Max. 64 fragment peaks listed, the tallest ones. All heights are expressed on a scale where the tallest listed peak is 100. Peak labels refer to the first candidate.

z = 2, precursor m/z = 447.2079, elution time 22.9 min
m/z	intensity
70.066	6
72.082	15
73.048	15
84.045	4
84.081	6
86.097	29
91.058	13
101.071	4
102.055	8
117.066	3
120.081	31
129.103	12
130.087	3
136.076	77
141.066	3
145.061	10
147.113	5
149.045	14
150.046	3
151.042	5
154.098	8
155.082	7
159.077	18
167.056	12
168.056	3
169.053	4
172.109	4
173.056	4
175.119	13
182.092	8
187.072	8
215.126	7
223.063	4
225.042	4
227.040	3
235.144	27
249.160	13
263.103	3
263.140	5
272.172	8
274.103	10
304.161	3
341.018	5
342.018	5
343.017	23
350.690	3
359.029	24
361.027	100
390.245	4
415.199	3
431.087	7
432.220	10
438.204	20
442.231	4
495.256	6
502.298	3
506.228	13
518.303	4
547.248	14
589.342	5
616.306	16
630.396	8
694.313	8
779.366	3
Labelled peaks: {"175.12": "y1+", "304.16": "y2+", "432.22": "y3+", "547.25": "y4+", "694.31": "y5+", "182.09": "b2-H2O+", "101.07": "a1+", "172.11": "a2+", "438.20": "parent-H2O++", "84.05": "immonium E-H2O", "102.06": "immonium E", "120.08": "immonium F"}
Rank 1: QAFDQER
Est. probability: 0.99
Other contenders: -
PTMs: none
Chemical formula: C37H56N12O14
Intensity explained: 17%
Protein: PUB domain, zinc finger protein Thioredoxin (Esi_0071_0018, D7G613)
Protein positions: 403-409
Species: Ectocarpus siliculosus
Probable co-eluting peptide: DAYVGDEAQSKR, 3+, precursor 446.88. Ions: b2+ 187.07, y3+ 390.25, b5+ 506.23, y4+ 518.30, y5+ 589.34

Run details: The sample derives from Ectocarpus siliculosus. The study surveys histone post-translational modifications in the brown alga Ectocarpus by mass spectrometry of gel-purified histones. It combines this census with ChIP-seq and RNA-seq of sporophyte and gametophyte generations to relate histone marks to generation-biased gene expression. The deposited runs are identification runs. Conditions of this sample: strain: Ec32; material: histones from isolated nuclei; extract: acid-extracted histones, SDS-PAGE gel band, protease digest. Protein digestion was performed with trypsin. Fragmentation: HCD; instrument: Q Exactive HF-X.